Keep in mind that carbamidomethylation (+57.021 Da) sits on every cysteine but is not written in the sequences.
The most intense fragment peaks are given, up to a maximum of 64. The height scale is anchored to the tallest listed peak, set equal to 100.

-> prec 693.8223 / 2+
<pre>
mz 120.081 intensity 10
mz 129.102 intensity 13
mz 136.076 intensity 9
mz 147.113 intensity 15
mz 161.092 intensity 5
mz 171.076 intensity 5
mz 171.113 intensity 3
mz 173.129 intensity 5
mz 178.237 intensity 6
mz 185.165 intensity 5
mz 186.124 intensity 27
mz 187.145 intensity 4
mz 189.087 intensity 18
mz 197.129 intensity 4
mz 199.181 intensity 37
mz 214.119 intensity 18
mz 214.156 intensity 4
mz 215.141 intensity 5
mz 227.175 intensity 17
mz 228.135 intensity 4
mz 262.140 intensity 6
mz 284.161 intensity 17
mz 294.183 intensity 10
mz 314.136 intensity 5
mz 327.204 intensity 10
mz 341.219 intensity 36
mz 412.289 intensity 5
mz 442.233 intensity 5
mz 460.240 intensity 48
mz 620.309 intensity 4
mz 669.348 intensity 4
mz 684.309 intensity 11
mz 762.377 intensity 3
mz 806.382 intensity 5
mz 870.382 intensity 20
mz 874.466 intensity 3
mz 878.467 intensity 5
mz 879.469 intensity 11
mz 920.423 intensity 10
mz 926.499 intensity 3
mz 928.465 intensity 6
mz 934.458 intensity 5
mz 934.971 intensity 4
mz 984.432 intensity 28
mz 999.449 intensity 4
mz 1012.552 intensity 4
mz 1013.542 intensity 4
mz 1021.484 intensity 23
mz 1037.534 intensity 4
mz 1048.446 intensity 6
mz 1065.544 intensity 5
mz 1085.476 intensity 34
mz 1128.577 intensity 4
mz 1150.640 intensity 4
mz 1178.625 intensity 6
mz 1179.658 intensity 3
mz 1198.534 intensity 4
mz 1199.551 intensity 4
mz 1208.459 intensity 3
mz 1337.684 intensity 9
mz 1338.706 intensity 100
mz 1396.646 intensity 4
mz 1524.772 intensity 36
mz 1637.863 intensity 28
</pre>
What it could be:
#1 STLTNWM(+15.99)NEFK (secure)
Chemical formula: C61H91N15O20S
Theoretical neutral mass: 1385.6286 Da
Precursor mass error: +1.1 ppm
Intensity explained: 27%
Interpreted peaks:
<pre>
mz 120.081 intensity 10 immonium F
mz 129.102 intensity 13 y1-H2O
mz 136.076 intensity 9 unknown
mz 147.113 intensity 15 y1
mz 161.092 intensity 5 a2
mz 171.076 intensity 5 b2-H2O
mz 171.113 intensity 3 unknown
mz 173.129 intensity 5 unknown
mz 178.237 intensity 6 unknown
mz 185.165 intensity 5 unknown
mz 186.124 intensity 27 unknown
mz 187.145 intensity 4 unknown
mz 189.087 intensity 18 b2
mz 197.129 intensity 4 unknown
mz 199.181 intensity 37 unknown
mz 214.119 intensity 18 unknown
mz 214.156 intensity 4 unknown
mz 215.141 intensity 5 unknown
mz 227.175 intensity 17 unknown
mz 228.135 intensity 4 unknown
mz 262.140 intensity 6 unknown
mz 284.161 intensity 17 b3-H2O
mz 294.183 intensity 10 y2
mz 314.136 intensity 5 unknown
mz 327.204 intensity 10 unknown
mz 341.219 intensity 36 unknown
mz 412.289 intensity 5 unknown
mz 442.233 intensity 5 unknown
mz 460.240 intensity 48 unknown
mz 620.309 intensity 4 y5-CH4SO
mz 669.348 intensity 4 unknown
mz 684.309 intensity 11 y5
mz 762.377 intensity 3 unknown
mz 806.382 intensity 5 y6-CH4SO
mz 870.382 intensity 20 y6
mz 874.466 intensity 3 unknown
mz 878.467 intensity 5 unknown
mz 879.469 intensity 11 unknown
mz 920.423 intensity 10 y7-CH4SO
mz 926.499 intensity 3 unknown
mz 928.465 intensity 6 unknown
mz 934.458 intensity 5 unknown
mz 934.971 intensity 4 unknown
mz 984.432 intensity 28 y7
mz 999.449 intensity 4 unknown
mz 1012.552 intensity 4 unknown
mz 1013.542 intensity 4 unknown
mz 1021.484 intensity 23 unknown
mz 1037.534 intensity 4 unknown
mz 1048.446 intensity 6 unknown
mz 1065.544 intensity 5 unknown
mz 1085.476 intensity 34 y8
mz 1128.577 intensity 4 unknown
mz 1150.640 intensity 4 unknown
mz 1178.625 intensity 6 unknown
mz 1179.658 intensity 3 unknown
mz 1198.534 intensity 4 unknown
mz 1199.551 intensity 4 unknown
mz 1208.459 intensity 3 unknown
mz 1337.684 intensity 9 unknown
mz 1338.706 intensity 100 unknown
mz 1396.646 intensity 4 unknown
mz 1524.772 intensity 36 unknown
mz 1637.863 intensity 28 unknown
</pre>

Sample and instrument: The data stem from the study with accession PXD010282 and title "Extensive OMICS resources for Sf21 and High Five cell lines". The study covers Spodoptera frugiperda and Trichoplusia ni. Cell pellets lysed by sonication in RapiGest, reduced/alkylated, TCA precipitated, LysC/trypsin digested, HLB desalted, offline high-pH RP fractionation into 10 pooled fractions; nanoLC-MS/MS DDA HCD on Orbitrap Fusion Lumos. Protein digestion was performed with trypsin. Multiply charged fragments may be listed at their singly charged m/z, since the data were charge-deconvoluted.